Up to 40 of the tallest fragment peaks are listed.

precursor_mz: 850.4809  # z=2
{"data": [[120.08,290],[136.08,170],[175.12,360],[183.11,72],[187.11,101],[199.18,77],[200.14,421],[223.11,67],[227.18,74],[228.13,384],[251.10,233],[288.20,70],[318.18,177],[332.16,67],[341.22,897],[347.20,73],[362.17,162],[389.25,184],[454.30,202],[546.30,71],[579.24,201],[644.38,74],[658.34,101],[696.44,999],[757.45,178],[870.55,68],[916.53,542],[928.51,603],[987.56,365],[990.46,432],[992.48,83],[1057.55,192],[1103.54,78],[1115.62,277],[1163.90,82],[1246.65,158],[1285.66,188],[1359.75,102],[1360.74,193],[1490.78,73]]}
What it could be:
1. NLILMQAGYPPITIR	0.99
Explained intensity: 58%; Cleavages seen: 10 of 14; From protein: Protein adenylyltransferase FICD (FICD, Q9BVA6)
Identified fragments:
136.08,Y immonium
175.12,y1
199.18,int. LI-CO
200.14,a2
227.18,int. LI
228.13,b2
288.20,y2
341.22,b3
389.25,y3
454.30,b4
696.44,y6
916.53,y8
987.56,y9
1115.62,y10
1246.65,y11
1359.75,y12

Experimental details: The sample is from Homo sapiens. The study profiles proteins AMPylated by the human Fic enzyme HYPE in mammalian cell lysate using chemoproteomic ATP analogue probes and quantitative mass spectrometry. Runs compare lysates treated with different enzyme forms, probe against natural ATP, and titration series of ATP competitor and dilution. Conditions of this sample: method: LC-MS/MS Q Exactive. The peptide ions were fragmented by HCD.